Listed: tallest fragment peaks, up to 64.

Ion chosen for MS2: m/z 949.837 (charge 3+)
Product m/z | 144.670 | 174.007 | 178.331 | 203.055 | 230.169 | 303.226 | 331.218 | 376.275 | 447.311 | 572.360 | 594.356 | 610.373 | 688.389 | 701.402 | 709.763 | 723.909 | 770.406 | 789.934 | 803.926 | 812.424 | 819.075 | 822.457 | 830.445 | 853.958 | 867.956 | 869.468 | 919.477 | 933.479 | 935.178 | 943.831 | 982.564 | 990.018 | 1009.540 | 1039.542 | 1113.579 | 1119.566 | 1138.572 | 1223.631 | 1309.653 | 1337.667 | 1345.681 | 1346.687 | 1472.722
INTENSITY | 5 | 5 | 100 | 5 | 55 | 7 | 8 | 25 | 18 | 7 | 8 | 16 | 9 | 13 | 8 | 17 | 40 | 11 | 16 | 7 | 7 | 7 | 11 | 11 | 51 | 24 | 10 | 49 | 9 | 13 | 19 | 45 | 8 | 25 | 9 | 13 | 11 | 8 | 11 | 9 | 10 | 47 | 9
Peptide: (+229.16)-TAGLEEK(+229.16)STAC(+57.02)QMLVC(+57.02)YAK(+229.16)
Match probability: 99%
Mods: a TMT 6/10/11-plex tag on the N-terminus, a TMT 6/10/11-plex tag on K7, carbamidomethylation on C11, carbamidomethylation on C16 and a TMT 6/10/11-plex tag on K19
Formula: C114[13C]12H210N27[15N]3O37S3
Matched intensity: 68%
Cleavages seen: 16 of 18
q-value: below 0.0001
Ion assignments:
m/z 376.28: y1
m/z 447.31: y2
m/z 610.37: y3
m/z 770.41: y4
m/z 869.47: y5
m/z 982.56: y6
m/z 1113.58: y7
m/z 1472.72: y10
m/z 1009.54: y13++
m/z 1138.57: y15++
m/z 1223.63: y17++
m/z 331.22: b1
m/z 572.36: b4
m/z 701.40: b5
m/z 830.45: b6
m/z 594.36: b7++
m/z 688.39: b9++
m/z 723.91: b10++
m/z 803.93: b11++
m/z 867.96: b12++
m/z 933.48: b13++
m/z 990.02: b14++
m/z 1039.54: b15++
m/z 1119.57: b16++
m/z 812.42: b6-H2O
m/z 303.23: a1
m/z 943.83: precursor-H2O+++
m/z 230.17: tag ion

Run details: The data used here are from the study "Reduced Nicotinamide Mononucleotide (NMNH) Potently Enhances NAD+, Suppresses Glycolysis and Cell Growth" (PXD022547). Species of origin: Homo sapiens. Conditions of this sample: material: cultured cells. Digestion protease: trypsin. The mass spectrometer used was Orbitrap Fusion Lumos, with HCD as the fragmentation method.